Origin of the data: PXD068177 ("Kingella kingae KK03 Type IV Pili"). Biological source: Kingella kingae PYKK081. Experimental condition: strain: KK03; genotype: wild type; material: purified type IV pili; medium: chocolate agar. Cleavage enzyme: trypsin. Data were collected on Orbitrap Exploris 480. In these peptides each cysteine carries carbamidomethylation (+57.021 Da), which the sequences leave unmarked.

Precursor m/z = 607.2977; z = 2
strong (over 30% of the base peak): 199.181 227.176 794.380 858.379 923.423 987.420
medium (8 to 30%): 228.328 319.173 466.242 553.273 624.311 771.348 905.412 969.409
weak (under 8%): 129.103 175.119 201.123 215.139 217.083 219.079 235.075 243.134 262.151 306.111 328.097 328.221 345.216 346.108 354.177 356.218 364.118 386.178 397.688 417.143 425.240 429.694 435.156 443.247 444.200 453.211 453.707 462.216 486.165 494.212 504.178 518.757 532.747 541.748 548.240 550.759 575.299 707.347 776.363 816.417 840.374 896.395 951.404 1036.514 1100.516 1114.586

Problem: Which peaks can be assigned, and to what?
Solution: y1+ at 175.119; a2+ at 199.181; IE-CO internal at 215.139; ES internal at 217.083; M(+15.99)A internal at 219.079; b2+ at 227.176; SM(+15.99) internal at 235.075; IE internal at 243.134; y2+ at 262.151; SM(+15.99)A internal at 306.111; y3+ at 319.173; a3+ at 328.221; ESM(+15.99)-H2O internal at 346.108; y7-CH4SO++ at 354.177; b3+ at 356.218; ESM(+15.99) internal at 364.118; y7++ at 386.178; b4-H2O+ at 425.240; y8++ at 429.694; ESM(+15.99)A internal at 435.156; b4+ at 443.247; y9-CH4SO++ at 462.216; y4+ at 466.242; y9++ at 494.212; y10-CH4SO++ at 518.757; y10-H2O++ at 541.748; y10++ at 550.759; y5+ at 553.273; precursor-CH4SO++ at 575.299; y6+ at 624.311; y7-CH4SO+ at 707.347; y7+ at 771.348; y8-CH4SO+ at 794.380; y8-H2O+ at 840.374; y8+ at 858.379; y9-CH4SO+ at 923.423; y9-H2O+ at 969.409; y9+ at 987.420; y10-CH4SO+ at 1036.514; y10+ at 1100.516

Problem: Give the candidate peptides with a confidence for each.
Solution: LIESM(+15.99)ASFGSR - 0.99

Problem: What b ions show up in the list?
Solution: b2, b3 and b4.

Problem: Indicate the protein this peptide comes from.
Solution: Cytolysin RtxA (rtxA, A1YKW7), residues 922 to 932 (shared; other genes: 1).

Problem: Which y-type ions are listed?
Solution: y1, y2, y3, y4, y5, y6, y7, y8, y9 and y10.